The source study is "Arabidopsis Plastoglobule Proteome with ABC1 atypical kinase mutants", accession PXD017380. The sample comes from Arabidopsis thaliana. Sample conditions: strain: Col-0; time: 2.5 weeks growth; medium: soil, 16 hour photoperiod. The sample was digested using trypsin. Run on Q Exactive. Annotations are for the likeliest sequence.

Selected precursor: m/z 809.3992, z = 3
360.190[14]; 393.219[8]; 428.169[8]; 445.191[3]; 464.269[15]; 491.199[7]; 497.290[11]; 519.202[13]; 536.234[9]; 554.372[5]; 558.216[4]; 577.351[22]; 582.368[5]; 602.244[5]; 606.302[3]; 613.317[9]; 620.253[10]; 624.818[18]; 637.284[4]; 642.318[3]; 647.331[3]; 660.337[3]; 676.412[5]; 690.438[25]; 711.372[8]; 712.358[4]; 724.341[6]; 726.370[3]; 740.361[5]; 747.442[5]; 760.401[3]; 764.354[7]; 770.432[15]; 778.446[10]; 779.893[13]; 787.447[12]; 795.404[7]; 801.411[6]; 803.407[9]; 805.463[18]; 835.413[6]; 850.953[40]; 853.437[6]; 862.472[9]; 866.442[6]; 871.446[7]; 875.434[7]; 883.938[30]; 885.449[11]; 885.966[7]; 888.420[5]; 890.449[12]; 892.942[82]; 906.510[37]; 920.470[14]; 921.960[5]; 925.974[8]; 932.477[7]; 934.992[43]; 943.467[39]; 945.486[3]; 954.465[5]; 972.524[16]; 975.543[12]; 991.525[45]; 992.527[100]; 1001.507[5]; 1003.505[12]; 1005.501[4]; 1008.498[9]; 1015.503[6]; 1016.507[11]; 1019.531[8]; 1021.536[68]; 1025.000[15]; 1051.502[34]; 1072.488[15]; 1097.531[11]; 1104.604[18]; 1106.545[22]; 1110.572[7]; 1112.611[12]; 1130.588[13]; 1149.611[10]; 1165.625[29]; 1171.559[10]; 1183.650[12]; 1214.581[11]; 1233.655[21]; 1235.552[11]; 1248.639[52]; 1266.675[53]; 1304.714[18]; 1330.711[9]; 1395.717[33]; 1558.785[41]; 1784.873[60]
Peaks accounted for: no assignments
Putative peptide: unassigned
Observed mass: 2425.176 Da